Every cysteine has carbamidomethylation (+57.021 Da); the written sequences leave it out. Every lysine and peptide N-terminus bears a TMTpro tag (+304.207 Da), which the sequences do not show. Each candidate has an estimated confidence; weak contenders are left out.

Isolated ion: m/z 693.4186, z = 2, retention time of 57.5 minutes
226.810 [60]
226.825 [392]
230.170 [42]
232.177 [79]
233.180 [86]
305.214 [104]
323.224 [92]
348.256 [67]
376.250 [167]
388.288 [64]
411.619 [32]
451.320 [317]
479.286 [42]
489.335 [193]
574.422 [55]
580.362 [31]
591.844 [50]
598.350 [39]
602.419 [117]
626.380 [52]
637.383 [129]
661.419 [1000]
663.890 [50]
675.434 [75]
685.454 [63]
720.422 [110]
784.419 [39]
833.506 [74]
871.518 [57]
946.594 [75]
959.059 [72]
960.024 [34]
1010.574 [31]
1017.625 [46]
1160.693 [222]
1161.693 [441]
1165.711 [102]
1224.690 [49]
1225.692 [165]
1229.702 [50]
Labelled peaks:
451.320 y1 +K
580.362 y2 +E
637.383 y3 +G
784.419 y4 +M[Oxidation]
376.250 b1 +A
489.335 b2 +L
602.419 b3 +L
720.422 y4-CH4SO
833.506 y5-CH4SO
946.594 y6-CH4SO
685.454 b4-CH4SO
871.518 b6-CH4SO
348.256 a1
574.422 a3
661.419 precursor-CH4SO^2
305.214 cleaved tag
Top hit: ALLM[Oxidation]GEK - 0.99
Elemental formula: C49[13C]14H110N10[15N]4O17S
Error: -1.3 ppm
Intensity explained: 52%
Observed mass: 1384.823 Da
Order not fixed by the main ion series: none

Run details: Proteolytic enzyme: trypsin. Which instrument? Orbitrap Fusion Lumos.